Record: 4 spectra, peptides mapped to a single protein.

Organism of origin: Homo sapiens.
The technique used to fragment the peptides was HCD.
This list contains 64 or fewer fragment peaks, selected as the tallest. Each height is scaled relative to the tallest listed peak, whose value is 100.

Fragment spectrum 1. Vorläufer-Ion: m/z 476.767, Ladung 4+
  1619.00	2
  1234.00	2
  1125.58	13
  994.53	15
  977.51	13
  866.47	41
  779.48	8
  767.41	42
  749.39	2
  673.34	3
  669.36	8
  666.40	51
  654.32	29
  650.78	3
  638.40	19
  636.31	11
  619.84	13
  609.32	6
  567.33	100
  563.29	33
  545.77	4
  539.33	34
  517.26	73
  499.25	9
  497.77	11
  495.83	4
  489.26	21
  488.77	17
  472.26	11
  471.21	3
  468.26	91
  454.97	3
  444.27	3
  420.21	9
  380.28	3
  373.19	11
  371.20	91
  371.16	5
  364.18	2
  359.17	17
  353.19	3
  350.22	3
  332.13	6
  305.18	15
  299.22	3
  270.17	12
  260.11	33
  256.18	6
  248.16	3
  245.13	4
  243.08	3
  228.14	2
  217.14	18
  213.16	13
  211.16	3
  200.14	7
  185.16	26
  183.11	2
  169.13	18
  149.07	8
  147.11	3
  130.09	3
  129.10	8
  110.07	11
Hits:
1. RVDPVVIMQVIHPDGTK (high)
Identified fragments: {"immonium H": 110.07, "y1-H2O": 129.10, "y1-NH3": 130.09, "y1": 147.11, "int. VI-CO": 185.16, "int. QV-CO": 200.14, "int. VI": 213.16, "int. IM-CO": 217.14, "int. QV": 228.14, "int. IM": 245.13, "y2": 248.16, "b2": 256.18, "int. MQ": 260.11, "y3": 305.18, "int. VIH": 350.22, "b3-H2O": 353.19, "int. MQV": 359.17, "int. PDGT": 371.16, "b3": 371.20, "int. IMQ": 373.19, "y4": 420.21, "b4": 468.26, "int. VIMQ": 472.26, "y9-H2O++": 488.77, "y9-NH3++": 489.26, "y9++": 497.77, "y5-H2O": 499.25, "y5": 517.26, "a5": 539.33, "y10++": 563.29, "b5": 567.33, "y11++": 619.84, "y6-H2O": 636.31, "a6": 638.40, "y6": 654.32, "b6": 666.40, "y12++": 669.36, "y7-H2O": 749.39, "y7": 767.41, "b7": 779.48, "y8": 866.47, "y9-NH3": 977.51, "y9": 994.53, "y10": 1125.58}

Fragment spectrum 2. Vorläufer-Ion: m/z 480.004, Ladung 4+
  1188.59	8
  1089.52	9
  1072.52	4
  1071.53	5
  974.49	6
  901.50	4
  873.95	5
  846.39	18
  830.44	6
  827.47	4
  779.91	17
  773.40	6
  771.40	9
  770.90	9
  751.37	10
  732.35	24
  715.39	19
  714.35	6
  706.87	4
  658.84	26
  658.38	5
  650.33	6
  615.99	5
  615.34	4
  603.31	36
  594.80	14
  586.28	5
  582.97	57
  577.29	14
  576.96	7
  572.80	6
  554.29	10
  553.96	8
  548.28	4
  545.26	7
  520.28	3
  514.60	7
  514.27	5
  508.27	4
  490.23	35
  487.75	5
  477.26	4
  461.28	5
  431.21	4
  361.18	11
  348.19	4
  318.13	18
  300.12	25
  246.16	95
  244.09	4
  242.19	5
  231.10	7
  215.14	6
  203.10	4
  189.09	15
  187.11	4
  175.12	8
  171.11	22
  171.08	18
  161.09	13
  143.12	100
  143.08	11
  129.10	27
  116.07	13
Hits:
1. AVSTEIKVDKNEIEDAR (high)
Identified fragments: {"a2": 143.12, "int. ST-CO": 161.09, "int. ST-H2O": 171.08, "b2": 171.11, "y1": 175.12, "int. VS": 187.11, "int. ST": 189.09, "int. TE-CO": 203.10, "int. TE": 231.10, "int. IK": 242.19, "int. NE": 244.09, "y2": 246.16, "int. STE-H2O": 300.12, "int. STE": 318.13, "y3": 361.18, "int. STEI": 431.21, "y12+++": 477.26, "y8++": 487.75, "y4": 490.23, "y13+++": 520.28, "y9++": 545.26, "y14+++": 553.96, "y14+++ 13C": 554.29, "y15+++": 582.97, "y5-NH3": 586.28, "y10++": 594.80, "y5": 603.31, "y16+++": 615.99, "y11-NH3++": 650.33, "y11++": 658.84, "y12-NH3++": 706.87, "y6-H2O": 714.35, "y12++": 715.39, "y6": 732.35, "y13-H2O++": 770.90, "y13-NH3++": 771.40, "y13++": 779.91, "y14++": 830.44, "y7": 846.39, "y15++": 873.95, "y8": 974.49, "y9": 1089.52, "y10": 1188.59}

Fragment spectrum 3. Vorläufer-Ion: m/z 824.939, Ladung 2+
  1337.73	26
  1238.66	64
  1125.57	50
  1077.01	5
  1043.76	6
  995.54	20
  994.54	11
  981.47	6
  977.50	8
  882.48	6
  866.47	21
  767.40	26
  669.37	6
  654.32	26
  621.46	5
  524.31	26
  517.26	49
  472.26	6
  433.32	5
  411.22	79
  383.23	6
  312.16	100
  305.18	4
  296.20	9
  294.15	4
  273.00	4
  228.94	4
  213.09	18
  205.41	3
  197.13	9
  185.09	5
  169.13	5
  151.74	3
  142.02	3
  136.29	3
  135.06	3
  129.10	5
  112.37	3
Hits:
1. DPVVIMQVIHPDGTK (high)
Identified fragments: {"y1-H2O": 129.10, "int. PV-CO": 169.13, "a2": 185.09, "int. PV": 197.13, "b2": 213.09, "b3-H2O": 294.15, "int. PVV": 296.20, "y3": 305.18, "b3": 312.16, "a4": 383.23, "b4": 411.22, "int. VIMQ": 472.26, "y5": 517.26, "b5": 524.31, "y6": 654.32, "y12++": 669.37, "y7": 767.40, "y8": 866.47, "b8": 882.48, "y9-NH3": 977.50, "y9": 994.54, "y10": 1125.57, "y11": 1238.66, "y12": 1337.73}

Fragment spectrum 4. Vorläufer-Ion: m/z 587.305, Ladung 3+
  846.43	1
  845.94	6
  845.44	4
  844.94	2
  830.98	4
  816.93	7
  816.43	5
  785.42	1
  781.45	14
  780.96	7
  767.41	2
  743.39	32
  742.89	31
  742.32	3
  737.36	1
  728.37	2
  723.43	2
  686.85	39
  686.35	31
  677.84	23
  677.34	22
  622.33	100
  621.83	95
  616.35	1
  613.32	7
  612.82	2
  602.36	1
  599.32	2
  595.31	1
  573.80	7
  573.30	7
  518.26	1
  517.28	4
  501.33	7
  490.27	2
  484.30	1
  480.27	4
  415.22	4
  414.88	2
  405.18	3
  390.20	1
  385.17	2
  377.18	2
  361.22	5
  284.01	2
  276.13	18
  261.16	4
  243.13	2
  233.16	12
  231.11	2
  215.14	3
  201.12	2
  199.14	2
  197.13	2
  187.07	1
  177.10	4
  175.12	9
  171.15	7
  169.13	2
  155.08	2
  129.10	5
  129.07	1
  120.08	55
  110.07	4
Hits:
1. AGFIEPGETIEDAVRR (high)
Identified fragments: {"immonium F": 120.08, "b2": 129.07, "int. PG": 155.08, "y1": 175.12, "int. GE": 187.07, "int. TI-H2O": 197.13, "int. TI": 215.14, "int. FI-CO": 233.16, "int. IE": 243.13, "int. FI": 261.16, "b3": 276.13, "int. PGET": 385.17, "int. FIE": 390.20, "y8++": 480.27, "y4-NH3": 484.30, "a5": 490.27, "y4": 501.33, "b5": 518.26, "y10++": 573.30, "y10++ 13C": 573.80, "y5-NH3": 599.32, "y11-H2O++": 612.82, "y11-NH3++": 613.32, "y5": 616.35, "y11++": 621.83, "y11++ 13C": 622.33, "y12-H2O++": 677.34, "y12-H2O++ 13C": 677.84, "y12++": 686.35, "y12++ 13C": 686.85, "y6-NH3": 728.37, "y13++": 742.89, "y13++ 13C": 743.39, "y14++": 816.43, "y14++ 13C": 816.93, "y15++": 844.94}

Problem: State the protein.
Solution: NAD-capped RNA hydrolase NUDT12 (NUDT12, Q9BQG2).

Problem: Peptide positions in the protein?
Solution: RVDPVVIMQVIHPDGTK (320-336), DPVVIMQVIHPDGTK (322-336), AGFIEPGETIEDAVRR (354-369), AVSTEIKVDKNEIEDAR (404-420).

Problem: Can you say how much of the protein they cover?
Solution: Covered residues: 50/462 (11%).